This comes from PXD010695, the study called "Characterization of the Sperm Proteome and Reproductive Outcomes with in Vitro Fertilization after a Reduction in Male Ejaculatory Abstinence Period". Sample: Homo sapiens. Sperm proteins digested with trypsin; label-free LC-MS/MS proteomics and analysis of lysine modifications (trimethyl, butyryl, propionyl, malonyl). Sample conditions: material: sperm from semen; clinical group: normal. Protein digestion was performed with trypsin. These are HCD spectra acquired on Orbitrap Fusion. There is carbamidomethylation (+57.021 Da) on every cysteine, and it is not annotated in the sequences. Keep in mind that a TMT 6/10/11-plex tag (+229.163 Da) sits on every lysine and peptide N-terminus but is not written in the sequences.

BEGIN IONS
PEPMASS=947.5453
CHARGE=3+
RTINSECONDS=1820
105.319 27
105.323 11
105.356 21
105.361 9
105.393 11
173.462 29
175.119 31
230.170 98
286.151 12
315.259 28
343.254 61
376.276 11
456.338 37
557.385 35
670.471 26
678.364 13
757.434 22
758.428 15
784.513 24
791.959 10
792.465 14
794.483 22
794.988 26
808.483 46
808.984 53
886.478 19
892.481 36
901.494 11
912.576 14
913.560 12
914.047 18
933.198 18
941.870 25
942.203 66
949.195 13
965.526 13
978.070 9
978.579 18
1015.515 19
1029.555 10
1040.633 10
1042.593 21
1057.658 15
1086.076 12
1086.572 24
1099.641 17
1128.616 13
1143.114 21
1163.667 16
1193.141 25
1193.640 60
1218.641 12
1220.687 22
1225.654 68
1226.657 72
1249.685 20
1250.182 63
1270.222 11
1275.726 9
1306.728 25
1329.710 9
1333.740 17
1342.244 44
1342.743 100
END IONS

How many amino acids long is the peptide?
Residues: 19.

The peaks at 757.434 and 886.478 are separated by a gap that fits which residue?
Peak-to-peak difference 129.044; matches glutamate (E), residue mass 129.043.

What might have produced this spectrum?
LITINQQW(diox)KPIEELQNVQR
Estimated confidence: 0.90

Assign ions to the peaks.
175.119 y(1), 230.170 intact tag, 286.151 y(2)-17, 315.259 a(1), 343.254 b(1), 456.338 b(2), 557.385 b(3), 670.471 b(4), 757.434 y(6), 784.513 b(5), 791.959 y(11)(2+), 792.465 y(11)(2+)+i, 808.483 b(9)(2+), 808.984 b(9)(2+)+i, 886.478 y(7), 892.481 y(12)-17(2+), 912.576 b(6), 913.560 b(11)(2+), 941.870 precursor-17(3+), 942.203 precursor-17(3+)+i, 978.070 b(12)(2+), 978.579 b(12)(2+)+i, 1015.515 y(8), 1040.633 b(7), 1042.593 b(13)(2+), 1086.076 y(15)(2+), 1086.572 y(15)(2+)+i, 1193.141 y(17)(2+), 1193.640 y(17)(2+)+i, 1225.654 y(10), 1226.657 y(10)+i, 1249.685 y(18)(2+), 1333.740 b(18)(2+)

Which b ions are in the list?
b1, b2, b3, b4, b5, b6, b7, b9, b11, b12, b13 and b18.

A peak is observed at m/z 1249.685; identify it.
Assignment for m/z 1249.685: y(18)(2+), i.e. the last 18 residues (ITINQQWKPIEELQNVQR), charge 2+.